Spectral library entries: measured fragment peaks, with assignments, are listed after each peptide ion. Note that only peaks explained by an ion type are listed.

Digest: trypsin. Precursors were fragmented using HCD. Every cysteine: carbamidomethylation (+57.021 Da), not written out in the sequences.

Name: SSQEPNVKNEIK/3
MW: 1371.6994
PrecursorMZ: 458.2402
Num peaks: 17
129.102 100 y1-H2O
130.086 28 y1-NH3
147.076 61 a2
147.113 59 y1
175.071 36 b2
260.196 34 y2
422.742 8 y7^2+
462.758 6 y8-NH3^2+
471.275 70 y8^2+
503.282 9 y4
526.790 52 y9-H2O^2+
590.817 28 y10-H2O^2+
591.312 55 y10-NH3^2+
631.373 19 y5
643.341 8 y11^2+
844.483 7 y7
941.541 50 y8
Confidence in the match: 99%

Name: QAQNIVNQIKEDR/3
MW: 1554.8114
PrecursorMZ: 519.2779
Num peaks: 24
175.119 60 y1
182.093 21 b2-H2O
183.077 24 b2-NH3
200.104 35 b2
290.146 36 y2
311.136 30 b3-NH3
419.190 31 y3
424.198 25 b4-H2O
443.231 22 y7-NH3^2+
451.738 58 y7^2+
501.274 100 y8^2+
513.275 84 p-H2O^3+
537.283 30 b5-H2O
547.282 73 y4
557.816 37 y9^2+
614.834 23 y10^2+
660.368 44 y5
670.349 44 y11-NH3^2+
678.861 19 y11^2+
788.428 20 y6
885.451 24 y7-NH3
902.466 53 y7
992.532 19 b9-NH3
1001.540 39 y8
Confidence in the match: 99%